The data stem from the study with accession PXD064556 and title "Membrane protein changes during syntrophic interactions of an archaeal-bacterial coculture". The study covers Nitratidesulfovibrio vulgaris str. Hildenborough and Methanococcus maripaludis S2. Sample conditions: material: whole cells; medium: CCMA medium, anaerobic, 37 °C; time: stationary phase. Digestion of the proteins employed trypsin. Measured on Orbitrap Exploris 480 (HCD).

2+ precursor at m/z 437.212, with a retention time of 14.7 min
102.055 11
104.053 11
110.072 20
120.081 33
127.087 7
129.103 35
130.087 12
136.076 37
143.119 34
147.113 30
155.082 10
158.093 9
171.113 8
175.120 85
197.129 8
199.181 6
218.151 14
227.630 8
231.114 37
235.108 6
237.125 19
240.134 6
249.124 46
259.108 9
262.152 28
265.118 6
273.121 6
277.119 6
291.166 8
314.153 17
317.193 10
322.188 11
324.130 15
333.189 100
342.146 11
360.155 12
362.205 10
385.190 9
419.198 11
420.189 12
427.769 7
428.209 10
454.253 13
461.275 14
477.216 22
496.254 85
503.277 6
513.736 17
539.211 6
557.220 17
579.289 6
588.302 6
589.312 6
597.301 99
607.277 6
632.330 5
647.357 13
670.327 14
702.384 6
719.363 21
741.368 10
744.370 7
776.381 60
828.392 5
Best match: EFTYASR, probability 99%
Molecular formula: C39H56N10O13
Calculated monoisotopic mass: 872.4028 Da
Taxon: Nitratidesulfovibrio vulgaris
Order not shown by the fragments: none
Fragment annotation:
102.055 a1
120.081 F immonium
136.076 Y immonium
158.093 y1-NH3
175.120 y1
235.108 YA internal
237.125 TY-CO internal
249.124 a2
259.108 b2-H2O
262.152 y2
265.118 TY internal
277.119 b2
333.189 y3
360.155 b3-H2O
428.209 prec-H2O++
496.254 y4
579.289 y5-H2O
597.301 y5
744.370 y6